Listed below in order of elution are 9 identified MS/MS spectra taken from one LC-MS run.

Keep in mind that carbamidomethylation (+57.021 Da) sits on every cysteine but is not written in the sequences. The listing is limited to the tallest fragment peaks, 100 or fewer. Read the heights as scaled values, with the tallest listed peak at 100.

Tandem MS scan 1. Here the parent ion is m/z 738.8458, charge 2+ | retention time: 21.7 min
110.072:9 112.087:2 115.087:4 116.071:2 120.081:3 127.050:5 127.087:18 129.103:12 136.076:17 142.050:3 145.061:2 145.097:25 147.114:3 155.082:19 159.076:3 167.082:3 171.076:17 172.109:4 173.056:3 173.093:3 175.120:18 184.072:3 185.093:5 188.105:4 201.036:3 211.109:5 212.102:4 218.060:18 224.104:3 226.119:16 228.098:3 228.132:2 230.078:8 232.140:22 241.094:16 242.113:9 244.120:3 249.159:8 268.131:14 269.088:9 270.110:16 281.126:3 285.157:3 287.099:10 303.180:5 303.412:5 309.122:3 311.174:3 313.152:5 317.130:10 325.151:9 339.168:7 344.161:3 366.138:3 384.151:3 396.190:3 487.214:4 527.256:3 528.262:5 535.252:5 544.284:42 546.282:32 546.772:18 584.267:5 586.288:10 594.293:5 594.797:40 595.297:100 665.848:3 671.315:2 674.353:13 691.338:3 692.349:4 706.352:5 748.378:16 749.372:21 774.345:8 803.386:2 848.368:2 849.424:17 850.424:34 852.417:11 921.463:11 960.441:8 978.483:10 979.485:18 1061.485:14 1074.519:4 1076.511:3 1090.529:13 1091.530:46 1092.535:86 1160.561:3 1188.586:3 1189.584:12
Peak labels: 175.120 y1+; 232.140 y2+; 774.345 y7+; 960.441 y9+; 1061.485 y10+; 1160.561 y11+; 218.060 b2+; 317.130 b3+; 112.087 imm. R-NH3
Leading candidate: GCVVTSVESNPDGR
Chance of being right: 0.90
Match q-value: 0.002
Protein: Pleckstrin (PLEK, A0ABI7Z0C4)
Residues: 309-322

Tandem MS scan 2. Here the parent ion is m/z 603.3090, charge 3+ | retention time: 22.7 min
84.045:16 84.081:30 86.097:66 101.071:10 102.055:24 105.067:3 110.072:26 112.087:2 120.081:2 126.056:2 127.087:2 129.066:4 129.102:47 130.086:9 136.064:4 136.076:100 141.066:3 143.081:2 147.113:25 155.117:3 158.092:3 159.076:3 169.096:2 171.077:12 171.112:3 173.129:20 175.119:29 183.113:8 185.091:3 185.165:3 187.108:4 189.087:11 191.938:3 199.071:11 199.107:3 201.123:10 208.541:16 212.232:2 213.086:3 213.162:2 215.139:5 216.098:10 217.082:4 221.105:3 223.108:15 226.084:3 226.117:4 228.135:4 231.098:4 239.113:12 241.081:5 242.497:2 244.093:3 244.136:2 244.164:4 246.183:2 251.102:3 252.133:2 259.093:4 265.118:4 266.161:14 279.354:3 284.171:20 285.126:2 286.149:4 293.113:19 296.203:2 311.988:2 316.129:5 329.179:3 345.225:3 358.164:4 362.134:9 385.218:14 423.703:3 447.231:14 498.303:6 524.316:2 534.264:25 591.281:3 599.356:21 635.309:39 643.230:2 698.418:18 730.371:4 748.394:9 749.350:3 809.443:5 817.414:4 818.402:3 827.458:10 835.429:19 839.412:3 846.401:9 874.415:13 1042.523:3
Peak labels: 175.119 y1+; 447.231 y4+; 534.264 y5+; 635.309 y6+; 748.394 y7+; 835.429 y8+; 730.371 b7+; 817.414 b8+; 874.415 b9+; 158.092 y1-NH3+; 286.149 y2-NH3+; 818.402 y8-NH3+; 199.107 b2-NH3+; 1042.523 b11-H2O+; 329.179 int SQI; 84.045 imm. Q-NH3; 84.081 imm. K-NH3; 86.097 imm. L/I; 101.071 imm. Q; 112.087 imm. R-NH3
Leading candidate: KSQISADSGVSLTSGSQR
Chance of being right: 0.99
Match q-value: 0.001
Protein: MAP kinase-activating death domain protein (MADD, A0ABI7YS92)
Residues: 1156-1173
Likely co-fragmented peptide: ESYEVTLTHK (2+), giving 147.113 y1+; 217.082 b2+; 284.171 y2+; 385.218 y3+; 498.303 y4+; 698.418 y6+; 827.458 y7+

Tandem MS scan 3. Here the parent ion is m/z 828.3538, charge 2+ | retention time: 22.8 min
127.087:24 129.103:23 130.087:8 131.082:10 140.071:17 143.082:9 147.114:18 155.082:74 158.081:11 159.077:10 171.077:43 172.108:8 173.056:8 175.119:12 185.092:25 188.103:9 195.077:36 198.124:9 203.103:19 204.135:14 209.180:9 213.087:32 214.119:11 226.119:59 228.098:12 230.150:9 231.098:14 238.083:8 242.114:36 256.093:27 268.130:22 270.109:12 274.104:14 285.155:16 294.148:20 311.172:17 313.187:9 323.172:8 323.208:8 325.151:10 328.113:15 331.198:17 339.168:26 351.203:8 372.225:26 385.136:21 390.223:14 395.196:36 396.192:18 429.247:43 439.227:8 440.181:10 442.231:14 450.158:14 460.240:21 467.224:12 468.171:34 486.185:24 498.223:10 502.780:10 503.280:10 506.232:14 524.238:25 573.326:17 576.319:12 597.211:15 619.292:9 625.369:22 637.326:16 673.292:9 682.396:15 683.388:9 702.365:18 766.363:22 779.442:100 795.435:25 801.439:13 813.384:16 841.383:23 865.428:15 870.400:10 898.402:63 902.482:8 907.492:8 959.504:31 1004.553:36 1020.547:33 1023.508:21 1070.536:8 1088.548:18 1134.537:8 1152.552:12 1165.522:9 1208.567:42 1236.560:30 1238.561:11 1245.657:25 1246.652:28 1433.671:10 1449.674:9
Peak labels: 147.114 y1+; 294.148 y2+; 395.196 y3+; 524.238 y4+; 637.326 y5+; 766.363 y6+; 865.428 y7+; 1023.508 y9+; 1152.552 y10+; 231.098 b2+; 129.103 y1-H2O+; 130.087 y1-NH3+; 230.150 y2-CH4SO+; 331.198 y3-CH4SO+; 460.240 y4-CH4SO+; 506.232 y4-H2O+; 573.326 y5-CH4SO+; 702.365 y6-CH4SO+; 801.439 y7-CH4SO+; 902.482 y8-CH4SO+; 959.504 y9-CH4SO+; 1088.548 y10-CH4SO+; 1134.537 y10-H2O+; 1236.560 y11-NH3+; 213.087 b2-H2O+; 328.113 b3-H2O+; 385.136 b4-H2O+; 486.185 b5-H2O+; 203.103 a2+
Leading candidate: ETDGTEGTVEIETM(+15.99)K
Chance of being right: 0.90
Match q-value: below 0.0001
Protein: PPM-type phosphatase domain-containing protein (PPM1E, A0ABI7ZJ99)
Residues: 184-198

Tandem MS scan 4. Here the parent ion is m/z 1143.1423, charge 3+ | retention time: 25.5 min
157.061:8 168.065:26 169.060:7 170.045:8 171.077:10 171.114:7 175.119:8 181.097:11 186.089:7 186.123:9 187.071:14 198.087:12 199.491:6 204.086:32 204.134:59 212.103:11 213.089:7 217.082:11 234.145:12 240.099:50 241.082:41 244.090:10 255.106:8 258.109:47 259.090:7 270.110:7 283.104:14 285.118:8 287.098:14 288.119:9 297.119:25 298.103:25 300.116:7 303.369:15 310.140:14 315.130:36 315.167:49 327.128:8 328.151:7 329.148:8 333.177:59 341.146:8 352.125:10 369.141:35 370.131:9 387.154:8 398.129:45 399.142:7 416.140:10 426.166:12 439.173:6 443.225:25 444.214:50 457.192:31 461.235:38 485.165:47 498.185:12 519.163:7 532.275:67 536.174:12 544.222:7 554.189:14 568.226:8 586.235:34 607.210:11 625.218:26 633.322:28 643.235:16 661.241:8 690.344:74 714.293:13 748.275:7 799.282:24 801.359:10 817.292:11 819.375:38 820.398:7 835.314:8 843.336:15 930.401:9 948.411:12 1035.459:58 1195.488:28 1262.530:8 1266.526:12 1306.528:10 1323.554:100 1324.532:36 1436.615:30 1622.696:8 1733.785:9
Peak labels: 204.134 y2+; 333.177 y3+; 461.235 y4+; 532.275 y5+; 633.322 y6+; 690.344 y7+; 819.375 y8+; 1035.459 y10+; 1195.488 y11+; 1266.526 y12+; 1323.554 y13+; 1436.615 y14+; 1622.696 y16+; 187.071 b2+; 244.090 b3+; 416.140 b5+; 661.241 b8+; 748.275 b9+; 835.314 b10+; 186.123 y2-H2O+; 315.167 y3-H2O+; 443.225 y4-H2O+; 444.214 y4-NH3+; 1306.528 y13-NH3+; 169.060 b2-H2O+; 283.104 b4-H2O+; 398.129 b5-H2O+; 485.165 b6-H2O+; 643.235 b8-H2O+; 817.292 b10-H2O+; 171.114 int IG; 186.089 int QG; 217.082 int SE; 240.099 int EQ-H2O; 241.082 int EE-H2O; 258.109 int EQ; 259.090 int EE; 270.110 int EGT-H2O; 287.098 int GGGD; 288.119 int EGT; 297.119 int EQG-H2O; 310.140 int PTE-H2O; 315.130 int EQG; 328.151 int PTE; 329.148 int AQE; 369.141 int EEQ-H2O; 387.154 int EEQ; 457.192 int PTEE; 586.235 int PTEEE; 714.293 int PTEEEQ
Leading candidate: EGGGDSSASSPTEEEQEQGEIGACSEEGTAQEGK
Chance of being right: 0.99
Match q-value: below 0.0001
Protein: MARCKS-related protein (MARCKSL1, A0ABI8AMI0)
Residues: 201-234

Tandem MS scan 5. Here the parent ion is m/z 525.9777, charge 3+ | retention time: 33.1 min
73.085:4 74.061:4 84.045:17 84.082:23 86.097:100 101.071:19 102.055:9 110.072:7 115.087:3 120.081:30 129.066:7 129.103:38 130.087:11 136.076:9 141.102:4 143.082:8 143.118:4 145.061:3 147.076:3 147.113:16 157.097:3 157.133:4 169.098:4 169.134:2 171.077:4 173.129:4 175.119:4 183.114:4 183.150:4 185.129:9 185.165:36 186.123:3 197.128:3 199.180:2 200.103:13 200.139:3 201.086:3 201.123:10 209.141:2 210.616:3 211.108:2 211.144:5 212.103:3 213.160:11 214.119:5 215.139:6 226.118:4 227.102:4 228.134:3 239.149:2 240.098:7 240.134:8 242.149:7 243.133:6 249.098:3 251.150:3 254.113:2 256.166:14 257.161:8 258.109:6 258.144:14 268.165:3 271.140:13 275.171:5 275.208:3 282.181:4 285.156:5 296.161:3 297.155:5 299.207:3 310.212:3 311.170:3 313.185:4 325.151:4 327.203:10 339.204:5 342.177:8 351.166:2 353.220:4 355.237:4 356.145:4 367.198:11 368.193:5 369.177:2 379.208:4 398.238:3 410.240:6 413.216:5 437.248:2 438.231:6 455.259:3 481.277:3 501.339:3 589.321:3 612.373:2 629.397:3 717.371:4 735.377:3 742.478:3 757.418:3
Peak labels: 147.113 y1+; 74.061 y1++; 275.171 y2+; 501.339 y4+; 629.397 y5+; 742.478 y6+; 455.259 y11+++; 213.160 b2+; 129.103 y1-H2O+; 130.087 y1-NH3+; 257.161 y2-H2O+; 258.144 y2-NH3+; 612.373 y5-NH3+; 185.165 a2+; 379.208 int QHI; 84.045 imm. E-H2O; 84.082 imm. K-NH3; 86.097 imm. L/I; 101.071 imm. Q; 102.055 imm. E; 110.072 imm. H
Leading candidate: VLEQVQHIQLLQK
Chance of being right: 0.99
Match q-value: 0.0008
Protein: Fibrinogen alpha chain (FGA, A0ABI7Z0H7)
Residues: 145-157

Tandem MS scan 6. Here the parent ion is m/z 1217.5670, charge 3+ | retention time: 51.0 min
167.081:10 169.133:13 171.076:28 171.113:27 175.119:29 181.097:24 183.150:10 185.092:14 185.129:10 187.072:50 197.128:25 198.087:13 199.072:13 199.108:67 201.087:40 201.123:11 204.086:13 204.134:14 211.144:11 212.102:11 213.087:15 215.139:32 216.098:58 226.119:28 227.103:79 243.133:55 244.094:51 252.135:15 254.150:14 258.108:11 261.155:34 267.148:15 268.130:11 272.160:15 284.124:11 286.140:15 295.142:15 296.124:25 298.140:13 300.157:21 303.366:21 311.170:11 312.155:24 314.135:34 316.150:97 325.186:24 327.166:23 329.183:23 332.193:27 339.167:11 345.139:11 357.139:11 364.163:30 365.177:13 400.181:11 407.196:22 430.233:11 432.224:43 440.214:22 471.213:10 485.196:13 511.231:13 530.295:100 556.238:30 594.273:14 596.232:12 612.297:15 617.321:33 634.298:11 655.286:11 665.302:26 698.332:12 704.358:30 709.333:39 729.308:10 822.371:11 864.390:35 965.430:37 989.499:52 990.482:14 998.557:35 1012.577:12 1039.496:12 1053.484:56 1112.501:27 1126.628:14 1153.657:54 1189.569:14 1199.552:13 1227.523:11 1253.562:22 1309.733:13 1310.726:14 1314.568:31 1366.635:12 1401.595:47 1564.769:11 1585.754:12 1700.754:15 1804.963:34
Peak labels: 204.134 y2+; 261.155 y3+; 332.193 y4+; 530.295 y6+; 617.321 y7+; 704.358 y8+; 864.390 y9+; 965.430 y10+; 1112.501 y11+; 1227.523 y12+; 1314.568 y13+; 1401.595 y14+; 1700.754 y17+; 187.072 b2+; 300.157 b3+; 440.214 b5-H2O+; 272.160 a3+; 252.135 int GPP; 268.130 int SPT-H2O; 286.140 int SPT; 327.166 int PTAG; 329.183 int GITG; 357.139 int GPSD; 407.196 int PPPD; 612.297 int PPDSSK
Leading candidate: EGITGPPPDSSKPM(+15.99)GPSDAIDALSSDFTCSSPTAGGK
Chance of being right: 0.90
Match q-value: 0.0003
Protein: Calpastatin (CAST, A0ABI7WUM1)
Residues: 296-332

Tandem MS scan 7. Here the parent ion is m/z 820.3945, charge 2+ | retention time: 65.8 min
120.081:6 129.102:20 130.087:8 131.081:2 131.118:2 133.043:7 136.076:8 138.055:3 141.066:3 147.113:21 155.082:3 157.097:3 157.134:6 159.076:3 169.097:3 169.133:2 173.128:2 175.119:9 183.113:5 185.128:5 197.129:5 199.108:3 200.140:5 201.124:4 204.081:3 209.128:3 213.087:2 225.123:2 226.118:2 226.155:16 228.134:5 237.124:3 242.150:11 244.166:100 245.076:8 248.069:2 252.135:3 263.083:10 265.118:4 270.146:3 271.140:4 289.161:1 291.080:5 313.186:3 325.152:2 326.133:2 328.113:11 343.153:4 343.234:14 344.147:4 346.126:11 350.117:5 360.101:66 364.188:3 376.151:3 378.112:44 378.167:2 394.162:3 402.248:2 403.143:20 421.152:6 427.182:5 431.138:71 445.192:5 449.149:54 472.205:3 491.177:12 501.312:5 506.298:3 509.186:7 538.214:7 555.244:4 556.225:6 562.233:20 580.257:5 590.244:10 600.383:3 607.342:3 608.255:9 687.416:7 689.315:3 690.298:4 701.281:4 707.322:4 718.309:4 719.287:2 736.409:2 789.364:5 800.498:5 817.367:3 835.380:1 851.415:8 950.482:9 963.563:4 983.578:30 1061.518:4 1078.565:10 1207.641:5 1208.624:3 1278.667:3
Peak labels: 147.113 y1+; 244.166 y2+; 789.364 y7+; 213.087 b2+; 328.113 b3+; 427.182 b4+; 555.244 b5+; 129.102 y1-H2O+; 130.087 y1-NH3+; 226.155 y2-H2O+; 538.214 b5-NH3+; 690.298 b13-NH3++; 133.043 imm. C(cam)
Leading candidate: (-17.03)-QTDVQAKPCSNSPPK
Chance of being right: 0.98
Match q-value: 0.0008
Protein: E3 ubiquitin-protein ligase UHRF (UHRF2, A0ABI7X817)
Residues: 85-99
Likely co-fragmented peptide: LSCAEDYLSVVLNR (2+), giving 175.119 y1+; 201.124 b2+; 289.161 y2+; 402.248 y3+; 501.312 y4+; 600.383 y5+; 687.416 y6+; 800.498 y7+; 963.563 y8+; 1278.667 y11+

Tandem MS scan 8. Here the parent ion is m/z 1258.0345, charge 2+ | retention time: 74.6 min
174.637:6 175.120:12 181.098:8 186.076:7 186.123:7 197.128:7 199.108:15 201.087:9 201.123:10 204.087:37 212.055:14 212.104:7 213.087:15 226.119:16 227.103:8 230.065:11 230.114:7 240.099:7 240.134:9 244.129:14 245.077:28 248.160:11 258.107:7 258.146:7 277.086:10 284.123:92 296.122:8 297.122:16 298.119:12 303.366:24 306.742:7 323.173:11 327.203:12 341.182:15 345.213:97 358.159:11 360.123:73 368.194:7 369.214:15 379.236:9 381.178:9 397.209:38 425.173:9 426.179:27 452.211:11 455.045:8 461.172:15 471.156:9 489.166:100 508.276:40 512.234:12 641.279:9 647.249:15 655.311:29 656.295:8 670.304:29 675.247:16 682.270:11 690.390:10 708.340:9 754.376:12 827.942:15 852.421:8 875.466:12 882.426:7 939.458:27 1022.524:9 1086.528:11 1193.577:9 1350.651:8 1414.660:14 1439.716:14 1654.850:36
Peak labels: 248.160 y2+; 345.213 y3+; 508.276 y4+; 655.311 y5+; 754.376 y6+; 939.458 y9+; 1086.528 y10+; 1414.660 y13+; 327.203 y3-H2O+; 875.466 y9-CH4SO+; 1022.524 y10-CH4SO+; 298.119 b2-NH3+; 426.179 b3-NH3+
Leading candidate: QWQPDMEWAEQFGGAVM(+15.99)YPTK
Chance of being right: 0.90
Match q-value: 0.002
Protein: NADH dehydrogenase [ubiquinone] iron-sulfur protein 2, mitochondrial (NDUFS2, A0ABI7XZL4)
Residues: 62-82

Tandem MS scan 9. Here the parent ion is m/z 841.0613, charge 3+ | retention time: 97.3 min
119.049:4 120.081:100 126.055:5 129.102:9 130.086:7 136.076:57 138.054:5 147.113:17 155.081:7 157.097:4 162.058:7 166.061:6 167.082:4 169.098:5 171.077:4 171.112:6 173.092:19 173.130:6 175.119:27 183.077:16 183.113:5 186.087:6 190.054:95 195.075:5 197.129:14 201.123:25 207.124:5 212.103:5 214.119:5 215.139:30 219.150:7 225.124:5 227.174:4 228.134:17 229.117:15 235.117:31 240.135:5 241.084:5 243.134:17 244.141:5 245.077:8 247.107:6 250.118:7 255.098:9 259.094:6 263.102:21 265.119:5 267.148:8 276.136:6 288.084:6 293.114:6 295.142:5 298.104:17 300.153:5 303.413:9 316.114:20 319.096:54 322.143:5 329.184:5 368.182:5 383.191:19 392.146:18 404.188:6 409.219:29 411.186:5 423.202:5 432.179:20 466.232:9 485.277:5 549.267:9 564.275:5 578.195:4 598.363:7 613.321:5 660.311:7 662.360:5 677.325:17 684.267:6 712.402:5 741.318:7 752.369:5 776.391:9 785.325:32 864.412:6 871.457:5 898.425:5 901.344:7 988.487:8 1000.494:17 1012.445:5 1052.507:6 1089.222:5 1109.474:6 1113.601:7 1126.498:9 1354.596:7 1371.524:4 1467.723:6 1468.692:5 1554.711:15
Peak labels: 175.119 y1+; 409.219 y3+; 684.267 y5+; 785.325 y6+; 1012.445 y8+; 1126.498 y9+; 1354.596 y11+; 1554.711 y13+; 190.054 b1+; 319.096 b2+; 432.179 b3+; 1109.474 y9-NH3+; 255.098 b2-CH4SO+; 368.182 b3-CH4SO+; 162.058 a1+; 404.188 a3+; 329.184 int NIT; 564.275 int PHSIE; 120.081 imm. F
Leading candidate: (+42.01)-M(+15.99)ELLSTPHSIEVNNITCDSFR
Chance of being right: 0.99
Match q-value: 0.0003
Protein: Phytanoyl-CoA hydroxylase-interacting protein (PHYHIP, A0ABI7Y4M5)
Residues: 29-49

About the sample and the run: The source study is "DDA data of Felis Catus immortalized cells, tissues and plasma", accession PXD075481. Organism of origin: Felis catus. Experimental condition: material: brain tissue; health: healthy. The protease used was trypsin. Recorded with HCD fragmentation (instrument: Q Exactive HF).